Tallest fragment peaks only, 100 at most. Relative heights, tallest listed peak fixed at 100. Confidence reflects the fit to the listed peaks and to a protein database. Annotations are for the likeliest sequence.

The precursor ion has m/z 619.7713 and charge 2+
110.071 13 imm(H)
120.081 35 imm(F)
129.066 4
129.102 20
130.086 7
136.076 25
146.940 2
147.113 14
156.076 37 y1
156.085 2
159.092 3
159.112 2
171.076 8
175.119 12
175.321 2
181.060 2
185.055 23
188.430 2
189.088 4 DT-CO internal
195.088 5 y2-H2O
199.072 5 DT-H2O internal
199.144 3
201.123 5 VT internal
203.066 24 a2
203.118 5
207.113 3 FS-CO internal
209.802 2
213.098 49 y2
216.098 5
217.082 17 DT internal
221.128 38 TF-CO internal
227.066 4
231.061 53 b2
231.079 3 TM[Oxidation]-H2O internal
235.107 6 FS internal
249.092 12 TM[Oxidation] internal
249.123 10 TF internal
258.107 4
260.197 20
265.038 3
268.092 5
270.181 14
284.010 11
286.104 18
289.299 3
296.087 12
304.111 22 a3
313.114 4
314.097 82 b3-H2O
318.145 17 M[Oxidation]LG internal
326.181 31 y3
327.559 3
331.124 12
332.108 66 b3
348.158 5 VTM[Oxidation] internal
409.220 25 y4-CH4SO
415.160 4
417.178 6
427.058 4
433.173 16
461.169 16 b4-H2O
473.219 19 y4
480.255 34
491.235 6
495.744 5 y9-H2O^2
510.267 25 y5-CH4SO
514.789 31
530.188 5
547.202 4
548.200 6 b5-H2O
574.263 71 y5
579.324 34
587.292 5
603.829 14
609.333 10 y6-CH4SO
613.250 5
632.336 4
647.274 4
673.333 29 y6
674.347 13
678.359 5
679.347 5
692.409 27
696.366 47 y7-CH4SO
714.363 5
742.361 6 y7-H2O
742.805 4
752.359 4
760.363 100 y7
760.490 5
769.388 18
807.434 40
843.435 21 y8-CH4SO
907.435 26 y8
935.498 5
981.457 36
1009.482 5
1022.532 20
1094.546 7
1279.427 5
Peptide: DDTFSVTM[Oxidation]LGH (prob. 99%)
Mods: oxidation on M8; Molecular formula: C52H79N13O20S; Calculated mass: 1237.5285 Da; Precursor error: -0.4 ppm; Share of listed intensity explained: 60%; Bonds covered: 9 of 10; Protein: Cell division cycle protein 16 homolog (CDC16, Q13042); Residues: 511-521; Precursor neutral mass: 1237.528 Da

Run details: The sample was prepared from Homo sapiens. Tandem mass spectra were obtained by HCD.